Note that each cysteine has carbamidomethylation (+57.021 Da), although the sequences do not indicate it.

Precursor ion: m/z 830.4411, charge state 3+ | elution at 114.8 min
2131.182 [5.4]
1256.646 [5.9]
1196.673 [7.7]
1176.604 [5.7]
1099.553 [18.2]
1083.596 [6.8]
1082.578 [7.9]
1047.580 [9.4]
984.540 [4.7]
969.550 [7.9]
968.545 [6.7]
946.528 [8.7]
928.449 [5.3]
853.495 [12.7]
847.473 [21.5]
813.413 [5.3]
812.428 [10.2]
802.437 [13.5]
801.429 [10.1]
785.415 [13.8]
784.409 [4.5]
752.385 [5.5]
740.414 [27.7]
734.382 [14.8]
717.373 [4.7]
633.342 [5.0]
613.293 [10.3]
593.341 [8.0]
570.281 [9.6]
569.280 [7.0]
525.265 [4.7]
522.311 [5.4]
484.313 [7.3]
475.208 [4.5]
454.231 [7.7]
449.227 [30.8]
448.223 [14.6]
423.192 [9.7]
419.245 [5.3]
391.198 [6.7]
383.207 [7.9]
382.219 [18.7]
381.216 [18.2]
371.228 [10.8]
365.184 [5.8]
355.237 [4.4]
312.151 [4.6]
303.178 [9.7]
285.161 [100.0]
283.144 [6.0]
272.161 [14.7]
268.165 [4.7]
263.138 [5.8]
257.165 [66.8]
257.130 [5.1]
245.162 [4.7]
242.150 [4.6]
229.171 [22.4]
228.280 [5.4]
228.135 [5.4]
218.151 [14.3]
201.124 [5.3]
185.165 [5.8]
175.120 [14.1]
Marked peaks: 175.120 [y1] | 419.245 [y3] | 633.342 [y5] | 734.382 [y6] | 847.473 [y7] | 946.528 [y8] | 1047.580 [y9] | 801.429 [y22(3+)] | 272.161 [b3] | 371.228 [b4] | 484.313 [b5] | 717.373 [y6-NH3]
Peptide call: SALVILAQGAEEMETVITVDMLR
Confidence: fairly confident, 90%
PTMs: none | Formula: C107H185N27O36S2 | Calculated monoisotopic mass: 2488.2917 Da | Precursor mass error: +3.9 ppm | Share of listed intensity explained: 17% | Bond coverage: 11 of 22 | From protein: DJ-1/PfpI domain-containing protein (100422789, A0A8R2GA95) | Position in protein: 34-56 | Taxon: Bombyx mori

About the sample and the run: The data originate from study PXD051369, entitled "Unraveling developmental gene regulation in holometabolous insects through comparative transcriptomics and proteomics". The analysed material came from Bombyx mori. Conditions of this sample: material: whole animal; time: pupa, day 3 post-pupation; stage: pupa. The peptides result from digestion with trypsin. The mass spectrometer used was Orbitrap Exploris 480, with HCD as the fragmentation method.